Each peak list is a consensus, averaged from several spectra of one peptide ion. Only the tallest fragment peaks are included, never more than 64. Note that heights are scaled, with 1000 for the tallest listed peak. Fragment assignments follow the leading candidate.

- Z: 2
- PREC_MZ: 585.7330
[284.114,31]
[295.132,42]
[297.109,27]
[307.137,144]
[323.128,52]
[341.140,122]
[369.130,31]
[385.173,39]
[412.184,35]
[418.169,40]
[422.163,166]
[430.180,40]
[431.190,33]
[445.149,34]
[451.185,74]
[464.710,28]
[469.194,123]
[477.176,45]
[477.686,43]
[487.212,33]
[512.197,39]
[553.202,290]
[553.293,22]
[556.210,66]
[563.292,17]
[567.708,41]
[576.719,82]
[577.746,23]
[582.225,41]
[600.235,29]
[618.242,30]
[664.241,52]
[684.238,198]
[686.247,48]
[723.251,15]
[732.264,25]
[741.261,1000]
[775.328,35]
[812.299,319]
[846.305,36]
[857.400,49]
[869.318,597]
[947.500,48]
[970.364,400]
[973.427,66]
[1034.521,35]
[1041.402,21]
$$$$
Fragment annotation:
307.137,y2 +C[Carbamidomethyl]K
422.163,y3 +D
553.202,y4 +M
684.238,y5 +M
741.261,y6 +G
812.299,y7 +A
869.318,y8 +G
970.364,y9 +T
1041.402,y10 +A
430.180,b5
487.212,b6 +G
618.242,b7 +M
723.251,y6-H2O
477.176,y9-NH3^2+
512.197,y10-H2O^2+
284.114,b3-H2O
341.140,b4-H2O
412.184,b5-H2O
469.194,b6-H2O
600.235,b7-H2O
846.305,b9-H2O
576.719,prec-H2O^2+
477.686,y9-NH3^2+ iso1
First choice: EATGAGMMDC[Carbamidomethyl]K (0.99)
Molecular formula: C44H75N13O18S3 | Bond coverage: 9 of 10 | Order not shown by the fragments: C10-K11

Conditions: Sample source (organism): Zea mays. Fragmentation type: CID.